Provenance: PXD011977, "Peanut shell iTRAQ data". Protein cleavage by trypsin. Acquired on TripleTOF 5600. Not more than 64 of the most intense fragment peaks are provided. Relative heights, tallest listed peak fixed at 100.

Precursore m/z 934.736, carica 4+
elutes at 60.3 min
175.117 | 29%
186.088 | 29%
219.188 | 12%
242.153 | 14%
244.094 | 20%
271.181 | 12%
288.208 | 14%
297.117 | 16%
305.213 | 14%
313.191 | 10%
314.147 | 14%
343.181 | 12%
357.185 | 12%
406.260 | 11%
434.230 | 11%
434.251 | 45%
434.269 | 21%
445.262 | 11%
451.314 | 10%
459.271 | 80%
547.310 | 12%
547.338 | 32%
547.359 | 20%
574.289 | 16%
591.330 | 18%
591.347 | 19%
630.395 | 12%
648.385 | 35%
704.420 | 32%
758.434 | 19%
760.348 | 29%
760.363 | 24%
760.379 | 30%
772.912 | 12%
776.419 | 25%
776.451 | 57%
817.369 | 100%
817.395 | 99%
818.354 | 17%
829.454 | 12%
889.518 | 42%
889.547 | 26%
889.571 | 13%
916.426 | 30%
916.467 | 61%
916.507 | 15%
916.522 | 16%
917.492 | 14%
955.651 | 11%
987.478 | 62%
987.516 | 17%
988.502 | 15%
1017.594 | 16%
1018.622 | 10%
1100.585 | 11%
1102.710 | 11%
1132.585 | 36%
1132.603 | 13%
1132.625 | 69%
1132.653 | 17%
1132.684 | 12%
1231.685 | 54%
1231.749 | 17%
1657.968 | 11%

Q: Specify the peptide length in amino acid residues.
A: Length: 33 residues.

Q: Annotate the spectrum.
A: 175.117 -> y1, 186.088 -> int. GQ, 244.094 -> int. QD, 271.181 -> y2-NH3, 288.208 -> y2, 305.213 -> cleaved tag, 314.147 -> int. GQQ, 406.260 -> a1, 434.251 -> b1, 459.271 -> y4, 547.338 -> b2, 574.289 -> y5, 648.385 -> b3, 758.434 -> b4-H2O, 760.363 -> y7, 776.451 -> b4, 817.369 -> y8, 889.518 -> b5, 987.478 -> y10, 1017.594 -> b6, 1100.585 -> y11, 1132.625 -> b7, 1231.685 -> b8

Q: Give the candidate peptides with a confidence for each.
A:
1. (+304.21)-ELTQLQDVGQQLALAFSSDGTELAVGGEDGNLR (99%)

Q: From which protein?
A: Uncharacterized protein (Ahy_A04g020111, A0A445DH35), residues 155 to 187 (not unique: other genes encoding it, 1).

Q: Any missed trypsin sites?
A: No missed sites.